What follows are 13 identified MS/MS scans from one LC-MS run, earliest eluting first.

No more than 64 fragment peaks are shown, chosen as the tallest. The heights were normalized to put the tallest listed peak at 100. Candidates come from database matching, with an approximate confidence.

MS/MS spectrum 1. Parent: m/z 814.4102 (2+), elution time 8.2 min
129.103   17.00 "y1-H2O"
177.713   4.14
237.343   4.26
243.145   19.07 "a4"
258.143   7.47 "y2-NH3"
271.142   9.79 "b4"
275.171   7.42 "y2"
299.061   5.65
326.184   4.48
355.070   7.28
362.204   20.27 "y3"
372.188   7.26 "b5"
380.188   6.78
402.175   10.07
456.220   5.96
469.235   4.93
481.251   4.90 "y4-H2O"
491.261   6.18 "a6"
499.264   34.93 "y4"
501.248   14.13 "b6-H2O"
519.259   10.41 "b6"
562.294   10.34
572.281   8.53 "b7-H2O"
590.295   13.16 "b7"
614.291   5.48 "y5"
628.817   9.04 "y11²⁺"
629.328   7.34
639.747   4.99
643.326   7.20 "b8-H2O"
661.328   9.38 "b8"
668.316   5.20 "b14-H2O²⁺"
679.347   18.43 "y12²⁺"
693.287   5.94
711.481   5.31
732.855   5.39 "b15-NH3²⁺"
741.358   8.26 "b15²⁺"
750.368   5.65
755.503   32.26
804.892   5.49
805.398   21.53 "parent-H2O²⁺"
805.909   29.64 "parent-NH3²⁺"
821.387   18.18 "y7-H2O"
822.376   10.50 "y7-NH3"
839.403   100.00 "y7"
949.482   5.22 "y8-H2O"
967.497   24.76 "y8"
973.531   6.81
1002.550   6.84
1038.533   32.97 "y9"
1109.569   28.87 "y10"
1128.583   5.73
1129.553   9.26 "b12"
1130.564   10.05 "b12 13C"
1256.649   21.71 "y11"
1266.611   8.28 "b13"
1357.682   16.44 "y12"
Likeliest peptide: GGGVTFAAKPQDHSQK
Estimated confidence: very high
Other possibilities: none

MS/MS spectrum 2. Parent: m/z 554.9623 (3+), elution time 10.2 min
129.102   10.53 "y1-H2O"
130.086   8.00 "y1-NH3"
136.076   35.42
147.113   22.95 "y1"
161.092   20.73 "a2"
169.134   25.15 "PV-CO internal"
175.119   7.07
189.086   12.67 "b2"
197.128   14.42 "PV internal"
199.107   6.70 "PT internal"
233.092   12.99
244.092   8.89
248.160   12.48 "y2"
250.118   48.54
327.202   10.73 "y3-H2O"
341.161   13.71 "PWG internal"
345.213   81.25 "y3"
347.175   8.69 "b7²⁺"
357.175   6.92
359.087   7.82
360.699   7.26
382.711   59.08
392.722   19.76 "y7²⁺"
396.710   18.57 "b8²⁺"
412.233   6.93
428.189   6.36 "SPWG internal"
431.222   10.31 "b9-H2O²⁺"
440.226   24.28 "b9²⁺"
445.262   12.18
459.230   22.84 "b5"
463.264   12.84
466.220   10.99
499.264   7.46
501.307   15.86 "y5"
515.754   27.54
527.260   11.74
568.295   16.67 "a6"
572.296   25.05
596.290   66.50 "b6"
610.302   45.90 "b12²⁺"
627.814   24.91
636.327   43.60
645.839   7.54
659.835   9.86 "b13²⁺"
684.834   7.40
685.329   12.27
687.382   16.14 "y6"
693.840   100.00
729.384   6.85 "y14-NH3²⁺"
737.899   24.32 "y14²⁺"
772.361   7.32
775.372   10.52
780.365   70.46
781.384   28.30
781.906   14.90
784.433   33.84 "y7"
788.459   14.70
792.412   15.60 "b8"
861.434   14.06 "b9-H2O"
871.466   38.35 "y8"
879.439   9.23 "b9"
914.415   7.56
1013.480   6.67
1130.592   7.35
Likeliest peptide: TSGGRHPVSPWGVPTK
Estimated confidence: very high
Other possibilities: none

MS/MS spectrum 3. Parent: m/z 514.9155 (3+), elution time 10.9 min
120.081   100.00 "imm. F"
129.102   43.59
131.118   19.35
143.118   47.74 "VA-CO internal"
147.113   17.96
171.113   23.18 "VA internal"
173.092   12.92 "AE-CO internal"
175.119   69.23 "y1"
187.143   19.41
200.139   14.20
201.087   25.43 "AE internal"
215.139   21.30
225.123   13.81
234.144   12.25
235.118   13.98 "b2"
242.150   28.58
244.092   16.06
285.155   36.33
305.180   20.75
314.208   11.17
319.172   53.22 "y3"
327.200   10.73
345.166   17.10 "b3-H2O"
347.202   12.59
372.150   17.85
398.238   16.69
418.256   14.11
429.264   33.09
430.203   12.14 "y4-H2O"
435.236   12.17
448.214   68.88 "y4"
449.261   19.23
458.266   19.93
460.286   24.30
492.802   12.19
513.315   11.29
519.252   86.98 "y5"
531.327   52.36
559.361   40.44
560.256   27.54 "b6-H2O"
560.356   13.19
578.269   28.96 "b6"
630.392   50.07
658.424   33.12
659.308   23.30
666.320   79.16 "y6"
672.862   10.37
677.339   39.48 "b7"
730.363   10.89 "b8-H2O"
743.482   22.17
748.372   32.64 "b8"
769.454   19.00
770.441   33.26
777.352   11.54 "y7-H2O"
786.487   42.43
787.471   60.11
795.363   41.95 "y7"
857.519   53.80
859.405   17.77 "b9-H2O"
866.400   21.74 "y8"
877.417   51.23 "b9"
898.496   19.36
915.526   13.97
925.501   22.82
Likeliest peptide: HPQAGSVAEFAEGSR
Estimated confidence: very high
Other possibilities: none

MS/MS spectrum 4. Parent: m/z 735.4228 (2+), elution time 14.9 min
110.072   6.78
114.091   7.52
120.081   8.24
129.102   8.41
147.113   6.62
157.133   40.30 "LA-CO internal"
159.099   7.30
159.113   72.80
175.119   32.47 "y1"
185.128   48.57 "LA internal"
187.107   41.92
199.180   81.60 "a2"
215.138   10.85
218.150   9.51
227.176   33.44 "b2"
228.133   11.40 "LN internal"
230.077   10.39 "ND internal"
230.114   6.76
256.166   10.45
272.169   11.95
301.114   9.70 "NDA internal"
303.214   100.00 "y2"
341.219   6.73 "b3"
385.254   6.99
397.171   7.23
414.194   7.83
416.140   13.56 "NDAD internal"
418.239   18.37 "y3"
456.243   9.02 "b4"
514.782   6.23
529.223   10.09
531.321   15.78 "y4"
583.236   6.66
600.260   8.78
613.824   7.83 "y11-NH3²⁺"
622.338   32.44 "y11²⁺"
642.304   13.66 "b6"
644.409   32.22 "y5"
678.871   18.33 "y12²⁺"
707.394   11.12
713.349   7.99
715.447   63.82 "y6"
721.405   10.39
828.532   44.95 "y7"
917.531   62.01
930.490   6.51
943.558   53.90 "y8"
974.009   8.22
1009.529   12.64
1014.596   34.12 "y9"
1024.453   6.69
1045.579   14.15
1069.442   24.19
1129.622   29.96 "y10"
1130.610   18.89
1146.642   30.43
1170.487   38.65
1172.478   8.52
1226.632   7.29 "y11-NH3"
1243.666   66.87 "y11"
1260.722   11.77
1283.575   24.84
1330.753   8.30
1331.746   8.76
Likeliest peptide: LLNDADLAIIDKR
Estimated confidence: very high
Other possibilities: none

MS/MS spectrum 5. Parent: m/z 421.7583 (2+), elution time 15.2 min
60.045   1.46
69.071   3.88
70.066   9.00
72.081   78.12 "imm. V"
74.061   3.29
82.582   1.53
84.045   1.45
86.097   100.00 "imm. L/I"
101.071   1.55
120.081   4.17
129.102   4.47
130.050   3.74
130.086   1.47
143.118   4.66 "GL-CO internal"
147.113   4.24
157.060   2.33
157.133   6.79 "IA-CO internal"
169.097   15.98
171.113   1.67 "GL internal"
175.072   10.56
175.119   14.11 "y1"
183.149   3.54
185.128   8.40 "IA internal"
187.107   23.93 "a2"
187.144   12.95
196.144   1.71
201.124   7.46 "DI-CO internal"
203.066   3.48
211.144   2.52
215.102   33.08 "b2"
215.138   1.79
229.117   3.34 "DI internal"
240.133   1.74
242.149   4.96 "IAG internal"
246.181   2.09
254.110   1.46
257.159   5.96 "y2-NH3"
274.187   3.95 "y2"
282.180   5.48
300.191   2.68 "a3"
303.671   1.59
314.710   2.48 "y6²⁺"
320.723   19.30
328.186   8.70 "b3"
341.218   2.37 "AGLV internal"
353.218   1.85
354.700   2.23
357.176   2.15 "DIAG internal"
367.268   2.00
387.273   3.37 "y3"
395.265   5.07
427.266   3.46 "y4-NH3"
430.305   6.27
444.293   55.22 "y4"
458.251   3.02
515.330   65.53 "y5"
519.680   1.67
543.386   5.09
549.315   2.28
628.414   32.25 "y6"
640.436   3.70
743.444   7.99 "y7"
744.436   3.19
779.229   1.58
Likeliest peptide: VDIAGLVR
Estimated confidence: very high
Other possibilities: none

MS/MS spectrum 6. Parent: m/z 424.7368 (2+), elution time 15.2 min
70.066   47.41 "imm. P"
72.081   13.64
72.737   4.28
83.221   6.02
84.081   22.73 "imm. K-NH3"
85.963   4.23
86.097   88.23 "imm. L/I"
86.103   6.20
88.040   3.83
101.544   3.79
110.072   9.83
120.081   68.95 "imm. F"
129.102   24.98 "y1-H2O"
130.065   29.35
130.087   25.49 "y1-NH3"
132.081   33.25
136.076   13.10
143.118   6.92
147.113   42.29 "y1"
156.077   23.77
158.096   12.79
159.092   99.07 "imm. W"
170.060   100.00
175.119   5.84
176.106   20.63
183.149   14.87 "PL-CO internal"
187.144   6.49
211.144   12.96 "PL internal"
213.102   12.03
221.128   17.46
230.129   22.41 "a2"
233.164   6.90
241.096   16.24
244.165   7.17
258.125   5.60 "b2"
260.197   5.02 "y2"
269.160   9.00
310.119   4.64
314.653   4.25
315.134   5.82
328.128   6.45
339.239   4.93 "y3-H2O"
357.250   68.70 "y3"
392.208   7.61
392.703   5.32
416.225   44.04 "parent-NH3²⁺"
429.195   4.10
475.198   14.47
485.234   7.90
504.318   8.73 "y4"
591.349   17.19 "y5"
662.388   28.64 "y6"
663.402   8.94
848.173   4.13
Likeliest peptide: WASFPLK
Estimated confidence: very high
Other possibilities: none

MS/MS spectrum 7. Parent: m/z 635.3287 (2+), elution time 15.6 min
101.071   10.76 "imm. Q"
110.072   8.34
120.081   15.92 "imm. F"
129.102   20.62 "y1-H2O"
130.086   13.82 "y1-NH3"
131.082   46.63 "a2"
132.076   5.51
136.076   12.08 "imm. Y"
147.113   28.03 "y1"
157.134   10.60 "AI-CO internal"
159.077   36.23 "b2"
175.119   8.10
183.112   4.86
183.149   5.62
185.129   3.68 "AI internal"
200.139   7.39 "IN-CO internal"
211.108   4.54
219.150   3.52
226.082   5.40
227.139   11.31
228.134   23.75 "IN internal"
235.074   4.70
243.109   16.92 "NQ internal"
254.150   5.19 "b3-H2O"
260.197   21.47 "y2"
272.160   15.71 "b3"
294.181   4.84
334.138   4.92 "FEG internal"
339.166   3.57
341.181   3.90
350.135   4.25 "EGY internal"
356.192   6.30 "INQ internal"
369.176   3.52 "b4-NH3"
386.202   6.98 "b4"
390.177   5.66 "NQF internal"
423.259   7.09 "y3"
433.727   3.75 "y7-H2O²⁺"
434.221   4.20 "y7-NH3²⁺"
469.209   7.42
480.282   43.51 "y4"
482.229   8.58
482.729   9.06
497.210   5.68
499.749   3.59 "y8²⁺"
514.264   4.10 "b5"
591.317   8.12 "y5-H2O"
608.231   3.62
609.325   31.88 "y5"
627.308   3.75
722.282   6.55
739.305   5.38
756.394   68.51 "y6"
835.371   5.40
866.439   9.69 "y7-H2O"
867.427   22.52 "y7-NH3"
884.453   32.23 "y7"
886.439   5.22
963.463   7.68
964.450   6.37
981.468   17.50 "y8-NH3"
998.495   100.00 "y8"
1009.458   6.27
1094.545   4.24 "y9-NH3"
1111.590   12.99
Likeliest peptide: SAINQFEGYIK
Estimated confidence: very high
Other possibilities: none

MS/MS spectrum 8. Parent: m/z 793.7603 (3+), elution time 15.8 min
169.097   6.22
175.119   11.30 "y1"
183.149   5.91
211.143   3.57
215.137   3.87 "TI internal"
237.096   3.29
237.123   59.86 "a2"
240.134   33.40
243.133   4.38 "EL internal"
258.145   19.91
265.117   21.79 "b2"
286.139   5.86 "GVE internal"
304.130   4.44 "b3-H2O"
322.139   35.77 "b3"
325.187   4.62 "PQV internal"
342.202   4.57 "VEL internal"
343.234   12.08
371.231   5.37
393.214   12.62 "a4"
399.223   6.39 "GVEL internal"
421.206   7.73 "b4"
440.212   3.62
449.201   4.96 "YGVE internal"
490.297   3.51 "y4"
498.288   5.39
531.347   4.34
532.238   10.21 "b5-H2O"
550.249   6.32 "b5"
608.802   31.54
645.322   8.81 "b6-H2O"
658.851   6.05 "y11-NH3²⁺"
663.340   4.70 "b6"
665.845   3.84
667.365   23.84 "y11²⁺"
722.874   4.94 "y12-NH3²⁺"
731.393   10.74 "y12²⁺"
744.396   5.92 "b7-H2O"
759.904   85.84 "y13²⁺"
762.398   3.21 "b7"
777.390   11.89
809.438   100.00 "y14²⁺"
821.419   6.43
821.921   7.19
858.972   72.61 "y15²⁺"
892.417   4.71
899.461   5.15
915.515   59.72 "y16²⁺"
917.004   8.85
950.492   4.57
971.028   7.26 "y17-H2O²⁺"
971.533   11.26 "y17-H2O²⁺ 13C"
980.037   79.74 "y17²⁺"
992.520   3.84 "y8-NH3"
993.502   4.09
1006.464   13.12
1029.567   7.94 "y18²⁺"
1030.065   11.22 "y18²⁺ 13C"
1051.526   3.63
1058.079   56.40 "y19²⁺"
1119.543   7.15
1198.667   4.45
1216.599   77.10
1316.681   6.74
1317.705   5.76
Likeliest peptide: TYGVELVVGQPQVAYRETITR
Estimated confidence: very high
Other possibilities: none

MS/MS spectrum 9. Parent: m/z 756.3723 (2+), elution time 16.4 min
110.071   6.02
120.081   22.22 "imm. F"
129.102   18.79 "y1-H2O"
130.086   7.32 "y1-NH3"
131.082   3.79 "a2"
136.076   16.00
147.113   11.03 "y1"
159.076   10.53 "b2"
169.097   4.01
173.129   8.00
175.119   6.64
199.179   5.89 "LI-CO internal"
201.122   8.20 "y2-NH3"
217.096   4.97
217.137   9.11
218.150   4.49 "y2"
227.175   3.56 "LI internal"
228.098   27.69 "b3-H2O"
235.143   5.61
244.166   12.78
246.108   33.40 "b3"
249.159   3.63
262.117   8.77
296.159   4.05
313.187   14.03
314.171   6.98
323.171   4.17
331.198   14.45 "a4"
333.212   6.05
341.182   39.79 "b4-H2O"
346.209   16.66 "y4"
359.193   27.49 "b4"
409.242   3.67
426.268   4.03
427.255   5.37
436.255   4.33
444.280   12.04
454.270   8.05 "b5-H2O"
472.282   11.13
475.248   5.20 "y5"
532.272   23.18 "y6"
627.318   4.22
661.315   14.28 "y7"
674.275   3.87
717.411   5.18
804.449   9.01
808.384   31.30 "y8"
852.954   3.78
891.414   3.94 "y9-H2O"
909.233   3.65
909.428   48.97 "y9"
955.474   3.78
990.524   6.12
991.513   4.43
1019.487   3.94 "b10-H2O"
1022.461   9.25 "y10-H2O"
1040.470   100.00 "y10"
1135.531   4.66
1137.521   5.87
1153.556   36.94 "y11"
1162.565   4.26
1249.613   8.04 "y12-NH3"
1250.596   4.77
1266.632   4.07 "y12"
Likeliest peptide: TGSLIMTFEGEGAAK
Estimated confidence: very high
Other possibilities: none

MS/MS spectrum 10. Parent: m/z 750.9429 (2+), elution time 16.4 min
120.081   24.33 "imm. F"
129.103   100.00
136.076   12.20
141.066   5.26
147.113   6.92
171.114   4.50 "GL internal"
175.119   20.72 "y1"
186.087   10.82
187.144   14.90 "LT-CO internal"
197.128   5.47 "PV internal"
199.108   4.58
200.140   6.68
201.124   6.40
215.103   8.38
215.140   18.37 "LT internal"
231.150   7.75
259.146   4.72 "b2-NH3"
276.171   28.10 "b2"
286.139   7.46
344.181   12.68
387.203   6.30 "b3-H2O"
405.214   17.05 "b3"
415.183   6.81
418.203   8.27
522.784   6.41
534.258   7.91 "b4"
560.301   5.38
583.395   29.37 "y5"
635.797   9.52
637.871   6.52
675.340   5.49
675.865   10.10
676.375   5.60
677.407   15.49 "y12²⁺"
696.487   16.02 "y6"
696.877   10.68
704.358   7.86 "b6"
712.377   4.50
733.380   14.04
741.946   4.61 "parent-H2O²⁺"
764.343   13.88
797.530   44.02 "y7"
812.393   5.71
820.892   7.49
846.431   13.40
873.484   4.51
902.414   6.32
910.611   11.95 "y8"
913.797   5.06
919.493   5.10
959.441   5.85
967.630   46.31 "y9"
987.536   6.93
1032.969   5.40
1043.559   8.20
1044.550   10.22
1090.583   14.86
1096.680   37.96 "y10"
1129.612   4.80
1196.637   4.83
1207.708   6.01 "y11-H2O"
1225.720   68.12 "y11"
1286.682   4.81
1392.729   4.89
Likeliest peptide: FKEEGLTLPVLVR
Estimated confidence: very high
Other possibilities: none

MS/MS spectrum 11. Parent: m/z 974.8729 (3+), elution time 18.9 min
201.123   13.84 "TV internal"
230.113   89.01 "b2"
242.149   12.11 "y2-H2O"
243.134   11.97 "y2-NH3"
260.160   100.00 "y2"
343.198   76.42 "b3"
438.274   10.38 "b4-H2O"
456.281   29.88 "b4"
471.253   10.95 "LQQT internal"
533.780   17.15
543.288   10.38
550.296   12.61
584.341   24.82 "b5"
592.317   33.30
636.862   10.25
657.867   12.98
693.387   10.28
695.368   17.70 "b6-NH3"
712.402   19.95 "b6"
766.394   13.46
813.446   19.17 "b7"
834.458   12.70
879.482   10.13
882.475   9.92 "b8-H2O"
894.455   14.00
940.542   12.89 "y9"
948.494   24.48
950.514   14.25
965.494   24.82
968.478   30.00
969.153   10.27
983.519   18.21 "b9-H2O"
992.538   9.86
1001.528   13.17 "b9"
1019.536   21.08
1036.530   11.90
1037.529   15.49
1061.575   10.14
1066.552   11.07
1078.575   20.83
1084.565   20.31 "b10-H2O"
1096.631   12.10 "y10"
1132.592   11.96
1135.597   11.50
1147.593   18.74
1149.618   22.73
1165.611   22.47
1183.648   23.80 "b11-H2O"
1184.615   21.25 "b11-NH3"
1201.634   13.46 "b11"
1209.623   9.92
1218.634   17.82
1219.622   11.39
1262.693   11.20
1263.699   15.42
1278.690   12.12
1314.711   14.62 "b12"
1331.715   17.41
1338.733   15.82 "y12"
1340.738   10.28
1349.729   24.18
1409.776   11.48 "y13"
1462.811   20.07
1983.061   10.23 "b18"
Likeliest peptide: TQILQQTSTTVLAQANQRPQAALSLLQ
Estimated confidence: very high
Other possibilities: none

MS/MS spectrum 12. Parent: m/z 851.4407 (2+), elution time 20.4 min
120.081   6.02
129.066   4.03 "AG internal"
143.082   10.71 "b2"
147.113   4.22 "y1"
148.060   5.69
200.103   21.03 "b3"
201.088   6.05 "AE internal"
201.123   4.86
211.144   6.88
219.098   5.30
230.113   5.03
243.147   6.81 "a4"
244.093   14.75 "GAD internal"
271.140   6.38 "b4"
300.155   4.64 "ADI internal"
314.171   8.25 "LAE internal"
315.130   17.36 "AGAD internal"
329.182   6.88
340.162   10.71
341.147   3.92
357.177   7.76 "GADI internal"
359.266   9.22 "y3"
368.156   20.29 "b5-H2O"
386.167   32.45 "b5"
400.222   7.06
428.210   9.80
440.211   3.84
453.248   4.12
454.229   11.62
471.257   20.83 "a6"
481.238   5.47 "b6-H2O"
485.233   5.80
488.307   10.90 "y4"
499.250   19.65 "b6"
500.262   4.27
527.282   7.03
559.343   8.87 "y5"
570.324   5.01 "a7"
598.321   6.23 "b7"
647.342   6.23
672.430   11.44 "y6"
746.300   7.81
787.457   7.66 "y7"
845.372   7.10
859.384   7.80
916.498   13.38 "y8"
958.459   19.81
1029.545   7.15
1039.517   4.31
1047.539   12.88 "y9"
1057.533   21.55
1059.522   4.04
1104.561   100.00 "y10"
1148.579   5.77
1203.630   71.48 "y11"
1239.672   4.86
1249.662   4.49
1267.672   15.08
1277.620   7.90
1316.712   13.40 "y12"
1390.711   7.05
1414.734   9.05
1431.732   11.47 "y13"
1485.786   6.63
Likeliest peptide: AAGADIVGMEDLAELVK
Estimated confidence: very high
Other possibilities: none

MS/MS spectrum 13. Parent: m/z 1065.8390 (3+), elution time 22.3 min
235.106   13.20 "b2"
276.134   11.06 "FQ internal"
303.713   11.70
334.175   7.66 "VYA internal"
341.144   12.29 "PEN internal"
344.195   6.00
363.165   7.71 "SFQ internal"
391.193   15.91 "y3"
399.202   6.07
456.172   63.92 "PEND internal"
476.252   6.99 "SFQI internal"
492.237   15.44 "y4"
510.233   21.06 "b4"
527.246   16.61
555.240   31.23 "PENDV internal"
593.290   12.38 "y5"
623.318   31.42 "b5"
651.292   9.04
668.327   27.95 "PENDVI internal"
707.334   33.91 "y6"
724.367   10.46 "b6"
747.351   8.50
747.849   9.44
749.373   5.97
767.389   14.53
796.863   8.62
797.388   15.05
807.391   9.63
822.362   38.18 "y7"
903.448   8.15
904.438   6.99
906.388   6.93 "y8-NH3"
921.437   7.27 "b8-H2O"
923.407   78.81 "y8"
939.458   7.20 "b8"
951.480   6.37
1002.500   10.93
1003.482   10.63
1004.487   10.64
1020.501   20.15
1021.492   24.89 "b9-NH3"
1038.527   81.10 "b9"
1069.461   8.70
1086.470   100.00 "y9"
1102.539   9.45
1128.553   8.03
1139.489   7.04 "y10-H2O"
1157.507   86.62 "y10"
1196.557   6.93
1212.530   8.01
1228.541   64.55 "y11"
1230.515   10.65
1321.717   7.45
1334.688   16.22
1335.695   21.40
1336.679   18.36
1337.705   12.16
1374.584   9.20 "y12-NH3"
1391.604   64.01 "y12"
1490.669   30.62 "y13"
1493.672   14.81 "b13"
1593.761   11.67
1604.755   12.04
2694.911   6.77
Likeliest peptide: FSFQITTNVPENDVIVYAAYTDNTTSER
Estimated confidence: very high
Other possibilities: none

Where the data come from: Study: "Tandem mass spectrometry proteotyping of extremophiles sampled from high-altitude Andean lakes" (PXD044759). Environmental isolates cultivated from high-altitude Andean lakes were identified by tandem mass spectrometry proteotyping and compared with 16S rRNA gene sequencing. This dataset holds the shotgun proteome of isolate SS13, a potential new genus related to Chromatiaceae/Alteromonadaceae, searched against a Rheinheimera pan-proteome and its own genome-derived database. Sample conditions: organism: unclassified Chromatiaceae bacterium; strain: isolate SS13; material: cells. For digestion, trypsin was used. Data were collected on Q Exactive HF.